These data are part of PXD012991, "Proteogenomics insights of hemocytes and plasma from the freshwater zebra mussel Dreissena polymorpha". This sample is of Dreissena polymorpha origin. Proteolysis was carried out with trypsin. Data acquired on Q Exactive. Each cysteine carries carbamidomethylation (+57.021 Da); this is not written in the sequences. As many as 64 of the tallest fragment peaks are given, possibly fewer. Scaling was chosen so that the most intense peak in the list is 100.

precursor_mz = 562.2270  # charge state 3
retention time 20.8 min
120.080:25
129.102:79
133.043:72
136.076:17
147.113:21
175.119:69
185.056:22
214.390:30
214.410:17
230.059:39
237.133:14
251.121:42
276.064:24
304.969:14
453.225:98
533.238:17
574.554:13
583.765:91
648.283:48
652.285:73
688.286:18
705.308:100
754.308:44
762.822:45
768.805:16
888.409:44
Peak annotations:
175.119: y1 +R
652.285: y5
453.225: y7++ +PR
533.238: y8++ +C
583.765: y9++ +T
648.283: y10++ +E
705.308: y11++ +N
762.822: y12++ +D
276.064: b2 +CD
888.409: y7-NH3
754.308: y12-NH3++
133.043: a1
136.076: immonium Y
Suggested sequence: CDNETCPRPGCYR, 99%
Monoisotopic mass: 1683.6552 Da
Precursor error: +2.4 ppm
Bonds covered: 8 of 12
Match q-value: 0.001
Protein match: Tr-type G domain-containing protein (DPMN_042200, A0A9D4D0E9)
Organism: Dreissena polymorpha
Measured neutral mass: 1683.659 Da
Order taken from the database: P7-R8, P9-Y12